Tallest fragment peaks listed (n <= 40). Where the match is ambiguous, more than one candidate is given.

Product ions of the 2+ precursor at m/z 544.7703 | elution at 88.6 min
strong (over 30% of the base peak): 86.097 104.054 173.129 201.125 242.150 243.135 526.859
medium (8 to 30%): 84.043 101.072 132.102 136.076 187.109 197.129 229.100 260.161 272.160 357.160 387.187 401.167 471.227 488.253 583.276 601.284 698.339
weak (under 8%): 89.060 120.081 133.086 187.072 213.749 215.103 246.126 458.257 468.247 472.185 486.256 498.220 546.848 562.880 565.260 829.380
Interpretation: SLADVDPMQL
Conf.: near certain
Mods: none
Formula: C46H77N11O17S
Theoretical neutral mass: 1087.5220 Da
Precursor mass error: +3.8 ppm
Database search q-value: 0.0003
Measured neutral mass: 1087.526 Da
Peak assignments: 132.102 = y(1), 260.161 = y(2), 488.253 = y(4), 201.125 = b(2), 272.160 = b(3), 387.187 = b(4), 486.256 = b(5), 601.284 = b(6), 698.339 = b(7), 829.380 = b(8), 242.150 = y(2)-H2O, 243.135 = y(2)-NH3, 471.227 = y(4)-NH3, 468.247 = b(5)-H2O, 583.276 = b(6)-H2O, 173.129 = a(2), 187.072 = internal-AD, 187.109 = internal-DV-CO, 215.103 = internal-DV, 229.100 = internal-PM, 357.160 = internal-PMQ, 401.167 = internal-ADVD, 472.185 = internal-DPMQ, 86.097 = immonium L/I, 101.072 = immonium Q, 104.054 = immonium M

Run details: Sample: Homo sapiens. Sample details: extract: MHC class I immunoprecipitated peptides. Prep note: protease digestion skipped. MS used: orbitrap.